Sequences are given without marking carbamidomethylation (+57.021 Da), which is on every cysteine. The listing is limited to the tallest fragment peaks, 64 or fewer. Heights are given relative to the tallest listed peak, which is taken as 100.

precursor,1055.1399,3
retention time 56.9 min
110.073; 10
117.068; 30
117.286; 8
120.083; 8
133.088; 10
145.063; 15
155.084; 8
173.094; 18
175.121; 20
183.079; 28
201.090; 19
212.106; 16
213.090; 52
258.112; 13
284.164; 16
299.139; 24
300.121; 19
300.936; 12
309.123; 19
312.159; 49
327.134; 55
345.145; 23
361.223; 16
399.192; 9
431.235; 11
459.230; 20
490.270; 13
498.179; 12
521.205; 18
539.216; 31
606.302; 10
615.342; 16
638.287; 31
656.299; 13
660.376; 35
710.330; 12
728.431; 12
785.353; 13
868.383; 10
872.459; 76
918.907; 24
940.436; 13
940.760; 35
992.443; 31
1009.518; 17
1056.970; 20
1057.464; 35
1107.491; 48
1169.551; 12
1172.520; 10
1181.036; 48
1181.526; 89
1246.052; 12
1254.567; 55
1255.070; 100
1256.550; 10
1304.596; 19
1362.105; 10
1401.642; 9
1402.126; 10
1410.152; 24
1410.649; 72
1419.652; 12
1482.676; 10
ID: EAGSPDVFFTEFTNSDSYCHPDGIESVR
Certainty: near certain
Monoisotopic mass: 3162.3513 Da | Precursor mass error: +14.7 ppm | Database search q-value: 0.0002 | Precursor neutral mass: 3162.398 Da | Order taken from the database: E1-A2, P5-V7, N14-D16, S17-Y18, P21-D22, G23-I24, S26-V27
Ion assignments: y21(2+) isotope = 1255.070; y8 = 872.459; b13-H2O = 1410.649; b4-H2O = 327.134; y21(2+) = 1254.567; internal PD = 213.090; internal PDV = 312.159; y19(2+) = 1107.491; y18(2+) isotope = 1057.464; y6 = 660.376; b6-H2O = 539.216; b7-H2O = 638.287; y17(2+) = 992.443; internal GS-CO = 117.068; b2-H2O = 183.079; y16(2+) = 918.907; b4 = 345.145; y1 = 175.121; y18(2+) = 1056.970; internal PDVF = 459.230; internal SPD = 300.121; b2 = 201.090; a2 = 173.094; y9 = 1009.518; y3 = 361.223; internal GS = 145.063; b8-H2O = 785.353; y4 = 490.270; b7 = 656.299; b3 = 258.112; y12 = 1419.652; y21-NH3(2+) = 1246.052; y10 = 1169.551; y12(2+) = 710.330; y15(2+) = 868.383; y20-NH3(2+) = 1172.520; internal PDVFF = 606.302; immonium H = 110.073; y12-H2O = 1401.642; internal SPDV = 399.192; immonium F = 120.083

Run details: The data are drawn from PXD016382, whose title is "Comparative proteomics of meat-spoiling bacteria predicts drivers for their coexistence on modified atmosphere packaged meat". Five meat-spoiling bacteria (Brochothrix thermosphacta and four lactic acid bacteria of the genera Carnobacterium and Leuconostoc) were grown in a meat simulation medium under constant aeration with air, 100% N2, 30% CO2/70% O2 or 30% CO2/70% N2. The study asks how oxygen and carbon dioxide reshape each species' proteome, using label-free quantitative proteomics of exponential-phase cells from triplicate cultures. Recorded for this sample: material: bacterial cells; medium: meat simulation medium; time: exponential growth phase. Digested with trypsin. Acquired on Q Exactive HF-X with HCD.